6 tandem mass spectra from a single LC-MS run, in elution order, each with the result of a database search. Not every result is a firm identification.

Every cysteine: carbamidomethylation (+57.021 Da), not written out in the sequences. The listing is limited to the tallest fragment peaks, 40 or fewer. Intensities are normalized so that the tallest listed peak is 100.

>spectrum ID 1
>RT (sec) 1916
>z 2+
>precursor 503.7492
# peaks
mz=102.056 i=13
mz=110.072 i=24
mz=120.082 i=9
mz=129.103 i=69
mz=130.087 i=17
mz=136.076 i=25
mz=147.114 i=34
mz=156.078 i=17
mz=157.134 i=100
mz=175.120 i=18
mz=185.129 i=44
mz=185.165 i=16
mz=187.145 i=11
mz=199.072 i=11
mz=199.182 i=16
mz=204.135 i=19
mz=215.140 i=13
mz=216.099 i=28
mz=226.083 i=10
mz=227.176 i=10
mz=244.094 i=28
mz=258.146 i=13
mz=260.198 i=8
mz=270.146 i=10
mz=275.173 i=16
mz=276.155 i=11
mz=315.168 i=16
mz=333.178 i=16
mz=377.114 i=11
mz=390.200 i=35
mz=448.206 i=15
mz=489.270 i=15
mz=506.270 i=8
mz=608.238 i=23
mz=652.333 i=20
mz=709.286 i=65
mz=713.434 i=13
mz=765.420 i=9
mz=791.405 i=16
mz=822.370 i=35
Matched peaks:
- 102.06: imm. E
- 129.10: y1-H2O
- 130.09: y1-NH3
- 147.11: y1
- 157.13: a2
- 185.13: b2
- 187.15: IT-CO internal
- 199.18: LI-CO internal
- 204.14: y2
- 215.14: IT internal
- 227.18: LI internal
- 315.17: y3-H2O
- 333.18: y3
- 377.11: TCD internal
- 448.21: y4
- 608.24: y5
- 709.29: y6
- 822.37: y7
Best candidate: ALITCDEGK (almost certain)

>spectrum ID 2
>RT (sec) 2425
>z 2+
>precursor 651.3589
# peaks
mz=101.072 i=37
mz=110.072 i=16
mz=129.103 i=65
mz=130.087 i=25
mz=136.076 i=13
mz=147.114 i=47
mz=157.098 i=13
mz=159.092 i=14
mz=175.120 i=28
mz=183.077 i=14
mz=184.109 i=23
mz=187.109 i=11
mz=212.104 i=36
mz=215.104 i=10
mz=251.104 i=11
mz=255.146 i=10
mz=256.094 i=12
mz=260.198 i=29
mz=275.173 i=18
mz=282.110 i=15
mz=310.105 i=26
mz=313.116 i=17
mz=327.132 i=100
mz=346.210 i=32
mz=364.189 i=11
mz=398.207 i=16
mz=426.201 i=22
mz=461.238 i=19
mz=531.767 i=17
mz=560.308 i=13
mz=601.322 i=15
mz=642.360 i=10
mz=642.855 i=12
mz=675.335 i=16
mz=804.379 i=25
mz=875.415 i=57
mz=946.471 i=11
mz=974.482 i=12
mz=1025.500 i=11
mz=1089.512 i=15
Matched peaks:
- 101.07: a1
- 129.10: y1-H2O
- 130.09: y1-NH3
- 147.11: y1
- 260.20: y2
- 313.12: b3-NH3
- 426.20: b4-NH3
- 601.32: y5-NH3
- 642.36: prec-H2O++
- 642.86: prec-NH3++
- 1025.50: b9-NH3
Best candidate: QSNLQLDKDIK (about even)

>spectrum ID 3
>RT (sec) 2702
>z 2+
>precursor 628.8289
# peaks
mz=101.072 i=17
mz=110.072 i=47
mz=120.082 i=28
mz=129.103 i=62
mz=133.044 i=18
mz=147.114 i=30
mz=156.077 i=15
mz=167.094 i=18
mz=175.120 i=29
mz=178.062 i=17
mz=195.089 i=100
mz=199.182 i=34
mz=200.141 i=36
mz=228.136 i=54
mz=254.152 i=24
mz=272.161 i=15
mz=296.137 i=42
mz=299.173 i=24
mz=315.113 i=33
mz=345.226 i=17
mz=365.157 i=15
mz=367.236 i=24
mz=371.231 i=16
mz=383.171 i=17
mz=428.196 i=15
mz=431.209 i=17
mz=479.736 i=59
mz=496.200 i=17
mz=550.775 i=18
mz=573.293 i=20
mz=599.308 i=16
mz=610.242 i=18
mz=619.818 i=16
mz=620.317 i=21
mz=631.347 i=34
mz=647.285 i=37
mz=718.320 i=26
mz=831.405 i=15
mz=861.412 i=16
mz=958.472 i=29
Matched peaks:
- 129.10: y1-H2O
- 147.11: y1
- 200.14: a2
- 228.14: b2
- 299.17: b3
- 573.29: y5
- 620.32: prec-NH3++
Best candidate: NLAINGTPEEAK (highly likely)

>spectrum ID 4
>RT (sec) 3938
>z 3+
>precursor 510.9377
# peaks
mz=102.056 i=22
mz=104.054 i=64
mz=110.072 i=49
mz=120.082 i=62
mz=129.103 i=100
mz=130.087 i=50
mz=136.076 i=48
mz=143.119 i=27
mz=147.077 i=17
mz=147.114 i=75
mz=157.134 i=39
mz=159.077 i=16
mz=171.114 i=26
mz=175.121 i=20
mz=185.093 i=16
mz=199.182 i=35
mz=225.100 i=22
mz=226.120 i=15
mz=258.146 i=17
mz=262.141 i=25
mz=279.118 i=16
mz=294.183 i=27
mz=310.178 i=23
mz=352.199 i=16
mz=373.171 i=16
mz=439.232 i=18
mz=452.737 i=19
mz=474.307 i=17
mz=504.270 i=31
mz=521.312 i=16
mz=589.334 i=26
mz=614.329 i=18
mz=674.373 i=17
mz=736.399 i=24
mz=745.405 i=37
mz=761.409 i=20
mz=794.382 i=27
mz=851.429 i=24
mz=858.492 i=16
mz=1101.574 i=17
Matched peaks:
- 102.06: imm. E
- 110.07: imm. H
- 120.08: imm. F
- 129.10: y1-H2O
- 130.09: y1-NH3
- 143.12: a2
- 147.11: y1
- 171.11: b2
- 294.18: y2
- 521.31: y4
- 745.41: y6
- 858.49: y7
- 1101.57: y9
Best candidate: LGTTGNEISHNLFK (almost certain)

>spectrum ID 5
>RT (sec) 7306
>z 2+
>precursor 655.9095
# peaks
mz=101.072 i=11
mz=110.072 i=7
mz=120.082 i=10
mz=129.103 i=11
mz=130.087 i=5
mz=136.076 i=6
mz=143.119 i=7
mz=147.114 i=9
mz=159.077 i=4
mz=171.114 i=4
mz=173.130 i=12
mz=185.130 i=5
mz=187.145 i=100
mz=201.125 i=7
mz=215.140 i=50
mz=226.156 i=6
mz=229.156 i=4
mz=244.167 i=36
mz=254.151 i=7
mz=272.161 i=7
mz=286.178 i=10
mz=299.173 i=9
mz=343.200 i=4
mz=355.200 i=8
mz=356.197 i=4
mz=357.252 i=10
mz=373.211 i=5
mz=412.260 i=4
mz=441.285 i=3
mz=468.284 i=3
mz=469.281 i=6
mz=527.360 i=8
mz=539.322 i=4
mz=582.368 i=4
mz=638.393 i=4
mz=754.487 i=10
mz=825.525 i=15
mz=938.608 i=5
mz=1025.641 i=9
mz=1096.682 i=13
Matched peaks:
- 101.07: imm. Q
- 129.10: y1-H2O
- 130.09: y1-NH3
- 143.12: AV-CO internal
- 147.11: y1
- 159.08: AS internal
- 171.11: AV internal
- 173.13: SL-CO internal
- 185.13: LA internal
- 187.15: a2
- 201.13: SL internal
- 215.14: b2
- 226.16: y2-H2O
- 244.17: y2
- 254.15: LAS-H2O internal
- 272.16: LAS internal
- 286.18: b3
- 299.17: AVQ internal
- 343.20: ASLA internal
- 355.20: b4-H2O
- 356.20: AVQG internal
- 357.25: y3
- 373.21: b4
- 412.26: LAVQ internal
- 468.28: b5-H2O
- 527.36: y5
- 539.32: b6-H2O
- 638.39: b7-H2O
- 754.49: y7
- 825.53: y8
- 938.61: y9
- 1025.64: y10
- 1096.68: y11
Best candidate: TLASLAVQGLLPK (almost certain)

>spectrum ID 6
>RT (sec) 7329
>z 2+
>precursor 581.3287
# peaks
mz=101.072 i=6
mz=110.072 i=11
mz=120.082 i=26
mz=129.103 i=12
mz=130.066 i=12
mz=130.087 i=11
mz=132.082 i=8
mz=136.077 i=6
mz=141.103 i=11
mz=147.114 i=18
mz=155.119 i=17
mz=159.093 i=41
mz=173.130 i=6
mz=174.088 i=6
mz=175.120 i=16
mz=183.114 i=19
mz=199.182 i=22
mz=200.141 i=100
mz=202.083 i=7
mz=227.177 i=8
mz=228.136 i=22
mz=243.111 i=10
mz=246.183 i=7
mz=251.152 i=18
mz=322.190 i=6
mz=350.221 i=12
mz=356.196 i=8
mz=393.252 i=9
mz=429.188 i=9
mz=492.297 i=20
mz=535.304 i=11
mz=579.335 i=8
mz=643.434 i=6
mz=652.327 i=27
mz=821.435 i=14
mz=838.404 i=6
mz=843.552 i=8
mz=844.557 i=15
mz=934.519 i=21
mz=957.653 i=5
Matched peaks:
- 101.07: imm. Q
- 120.08: imm. F
- 129.10: y1-H2O
- 130.09: y1-NH3
- 147.11: y1
- 159.09: imm. W
- 199.18: IL-CO internal
- 200.14: a2
- 227.18: IL internal
- 228.14: b2
- 243.11: NQ internal
- 246.18: y2
- 356.20: LNQ internal
- 393.25: y3
- 429.19: NQW internal
- 579.34: y4
- 821.44: y6
- 934.52: y7
Best candidate: NILNQWFVK (almost certain)
Probable second peptide in the scan: LHVANLGDSWCGLFR, charge 3, m/z 582.29; its peaks: y1 175.12, b2 251.15, y2 322.19, b3 350.22, y4 492.30, b5 535.30, y5 652.33, y6 838.40

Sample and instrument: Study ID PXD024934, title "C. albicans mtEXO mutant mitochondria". Sample origin: Candida albicans. The study examines how loss of the main mitochondrial RNA-degrading complex (mtEXO) changes the mitochondrial proteome of Candida albicans. Proteins from mitochondria isolated from mutant and control strains were compared by LC-MS/MS. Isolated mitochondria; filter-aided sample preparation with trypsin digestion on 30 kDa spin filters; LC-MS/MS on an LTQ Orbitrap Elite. Recorded for this sample: material: isolated mitochondria; extract: FASP trypsin digest. Enzymatic digestion was performed using trypsin. MS2 spectra: HCD, acquired on LTQ Orbitrap Elite.